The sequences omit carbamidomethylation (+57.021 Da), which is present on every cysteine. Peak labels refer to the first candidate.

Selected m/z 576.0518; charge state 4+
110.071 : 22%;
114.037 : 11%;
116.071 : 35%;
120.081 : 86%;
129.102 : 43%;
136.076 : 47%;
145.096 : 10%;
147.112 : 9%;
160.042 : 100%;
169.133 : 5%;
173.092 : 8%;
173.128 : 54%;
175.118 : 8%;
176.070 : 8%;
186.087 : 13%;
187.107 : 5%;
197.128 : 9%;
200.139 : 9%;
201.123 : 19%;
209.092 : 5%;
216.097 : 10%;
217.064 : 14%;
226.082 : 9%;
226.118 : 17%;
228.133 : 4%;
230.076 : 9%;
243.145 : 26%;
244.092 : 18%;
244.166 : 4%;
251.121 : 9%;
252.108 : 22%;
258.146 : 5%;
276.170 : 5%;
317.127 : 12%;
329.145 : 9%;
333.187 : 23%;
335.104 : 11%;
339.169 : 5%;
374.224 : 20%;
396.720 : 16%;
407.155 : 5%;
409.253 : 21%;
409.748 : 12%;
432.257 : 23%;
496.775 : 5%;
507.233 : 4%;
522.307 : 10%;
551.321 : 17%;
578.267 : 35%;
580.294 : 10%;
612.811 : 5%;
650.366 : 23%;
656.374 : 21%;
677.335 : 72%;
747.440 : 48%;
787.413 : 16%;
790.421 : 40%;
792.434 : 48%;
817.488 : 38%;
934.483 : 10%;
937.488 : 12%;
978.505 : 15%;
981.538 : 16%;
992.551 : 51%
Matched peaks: 110.071: immonium H; 120.081: immonium F; 129.102: y1-H2O; 136.076: immonium Y; 145.096: a2; 147.112: y1; 173.092: b2; 244.166: a3; 258.146: y2-H2O; 329.145: internal VND; 374.224: y6^2; 407.155: internal NEY; 409.748: y7^2; 522.307: b5; 551.321: y4; 612.811: y10^2; 650.366: b6; 747.440: y6; 978.505: b9; 981.538: y8
Rank 1: ATVHIQVNDVNEYAPVFKEK (99%)
Modified residues: none; Theoretical neutral mass: 2300.1801 Da; Error: -0.9 ppm; Protein: Calsyntenin-1 (CLSTN1, O94985); Protein positions: 148-167; Protein's organism: Homo sapiens

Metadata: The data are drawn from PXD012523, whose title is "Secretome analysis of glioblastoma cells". Sampled organism(s): Homo sapiens. Sample details: strain: LN308 glioblastoma cell line; material: conditioned medium (secretome); medium: serum-free DMEM; extract: ethanol-precipitated proteins, tryptic digest. Proteolysis was carried out with trypsin. How were the spectra acquired? On Q Exactive, using HCD.